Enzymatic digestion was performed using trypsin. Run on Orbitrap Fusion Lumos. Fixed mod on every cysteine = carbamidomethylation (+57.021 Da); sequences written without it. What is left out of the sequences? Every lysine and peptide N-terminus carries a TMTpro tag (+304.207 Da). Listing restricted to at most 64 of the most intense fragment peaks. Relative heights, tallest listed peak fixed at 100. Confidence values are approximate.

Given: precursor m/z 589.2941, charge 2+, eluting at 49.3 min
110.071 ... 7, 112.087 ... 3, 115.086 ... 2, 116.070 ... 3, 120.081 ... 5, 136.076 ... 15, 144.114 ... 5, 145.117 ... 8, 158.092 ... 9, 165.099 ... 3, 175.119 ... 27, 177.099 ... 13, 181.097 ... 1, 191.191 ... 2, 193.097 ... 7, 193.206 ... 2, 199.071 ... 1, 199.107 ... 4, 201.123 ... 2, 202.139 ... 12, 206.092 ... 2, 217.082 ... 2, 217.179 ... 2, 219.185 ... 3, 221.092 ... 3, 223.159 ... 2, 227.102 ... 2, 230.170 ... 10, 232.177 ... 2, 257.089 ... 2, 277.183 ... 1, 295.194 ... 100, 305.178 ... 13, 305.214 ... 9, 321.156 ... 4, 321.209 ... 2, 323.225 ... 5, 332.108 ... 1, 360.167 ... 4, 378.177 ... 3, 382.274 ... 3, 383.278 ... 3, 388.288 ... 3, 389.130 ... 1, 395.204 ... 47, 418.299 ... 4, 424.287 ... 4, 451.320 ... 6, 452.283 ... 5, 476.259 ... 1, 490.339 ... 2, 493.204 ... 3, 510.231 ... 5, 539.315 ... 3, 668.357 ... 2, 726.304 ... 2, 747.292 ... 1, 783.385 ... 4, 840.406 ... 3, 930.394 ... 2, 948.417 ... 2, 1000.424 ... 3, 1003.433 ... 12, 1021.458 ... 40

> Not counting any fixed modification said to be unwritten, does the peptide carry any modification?
Modifications to report: none.

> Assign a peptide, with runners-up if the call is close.
FSEDGYR (0.99)

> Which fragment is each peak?
112.087,R-NH3 immonium
120.081,F immonium
136.076,Y immonium
158.092,y(1)-NH3
175.119,y(1)
305.214,whole tag
321.156,y(2)-NH3
332.108,SED internal
378.177,y(3)-NH3
389.130,SEDG internal
395.204,y(3)
424.287,a(1)
452.283,b(1)
493.204,y(4)-NH3
510.231,y(4)
539.315,b(2)
668.357,b(3)
726.304,y(6)
783.385,b(4)
840.406,b(5)

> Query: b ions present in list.
b1, b2, b3, b4 and b5.